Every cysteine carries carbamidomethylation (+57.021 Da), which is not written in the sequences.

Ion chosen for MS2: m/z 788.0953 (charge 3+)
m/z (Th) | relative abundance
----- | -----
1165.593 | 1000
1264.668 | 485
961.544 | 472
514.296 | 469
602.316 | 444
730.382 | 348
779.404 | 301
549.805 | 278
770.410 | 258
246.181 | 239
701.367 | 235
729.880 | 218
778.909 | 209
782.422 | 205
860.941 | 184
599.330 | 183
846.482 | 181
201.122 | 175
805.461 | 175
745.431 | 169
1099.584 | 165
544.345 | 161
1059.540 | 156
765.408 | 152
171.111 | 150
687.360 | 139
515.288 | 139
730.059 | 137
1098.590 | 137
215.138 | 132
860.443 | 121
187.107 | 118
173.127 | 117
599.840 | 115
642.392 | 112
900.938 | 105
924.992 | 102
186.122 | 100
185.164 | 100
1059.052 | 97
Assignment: GRYLLAATFGN[Deamidated]VHGVYKPGNVK, highly likely
PTMs: deamidation on N11 | Elemental formula: C109H168N30O29 | Monoisotopic mass: 2361.2593 Da | Error: +2.0 ppm | Backbone bonds with an ion: 10 of 21 | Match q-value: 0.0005 | Residues the ladder does not order: G1-A7, F9-N11, P18-N20, V21-K22
Annotation:
1165.593 → b11
1264.668 → b12
961.544 → y9
514.296 → y5
730.382 → b14++ isotope
779.404 → b15++
549.805 → y10++
770.410 → b15-H2O++
246.181 → y2
701.367 → b13++
729.880 → b14++
782.422 → precursor-NH3+++
860.941 → b16++
599.330 → y11++
846.482 → b8
805.461 → y7
745.431 → b7
1099.584 → b21-H2O++
1098.590 → y10
642.392 → y6
924.992 → b17++
1059.052 → b20++

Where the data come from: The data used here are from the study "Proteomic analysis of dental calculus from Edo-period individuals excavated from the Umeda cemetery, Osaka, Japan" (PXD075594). Recorded for this sample: organism: Homo sapiens; material: dental calculus (archaeological). The digest was prepared with trypsin. The instrument was Q Exactive Plus, and the fragmentation method was HCD.